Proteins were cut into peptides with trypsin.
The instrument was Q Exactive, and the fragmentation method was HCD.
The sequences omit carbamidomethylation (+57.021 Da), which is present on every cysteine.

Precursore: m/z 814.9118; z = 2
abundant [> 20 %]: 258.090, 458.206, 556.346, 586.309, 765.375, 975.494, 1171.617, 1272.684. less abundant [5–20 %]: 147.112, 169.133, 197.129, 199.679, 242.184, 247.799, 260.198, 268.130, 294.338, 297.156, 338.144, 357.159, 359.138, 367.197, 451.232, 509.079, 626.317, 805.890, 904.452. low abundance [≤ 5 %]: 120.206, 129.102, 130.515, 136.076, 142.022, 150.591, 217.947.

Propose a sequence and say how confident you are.
1. VPCTPVACSTPAQLK - 0.99

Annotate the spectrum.
1171.617 [y11] | 556.346 [y5] | 258.090 [PC internal] | 765.375 [y14(2+)] | 975.494 [y9] | 586.309 [y11(2+)] | 458.206 [b4] | 359.138 [PCT internal] | 904.452 [y8] | 169.133 [a2] | 297.156 [PAQ internal] | 357.159 [b3] | 197.129 [b2] | 147.112 [y1] | 260.198 [y2] | 242.184 [y2-18] | 129.102 [y1-18]

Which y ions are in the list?
y1, y2, y5, y8, y9, y11 and y14.

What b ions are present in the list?
b2, b3 and b4.

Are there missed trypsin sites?
No, none.

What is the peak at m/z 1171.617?
The ion at m/z 1171.617 is y11, corresponding to the last 11 residues (PVACSTPAQLK), charge 1+.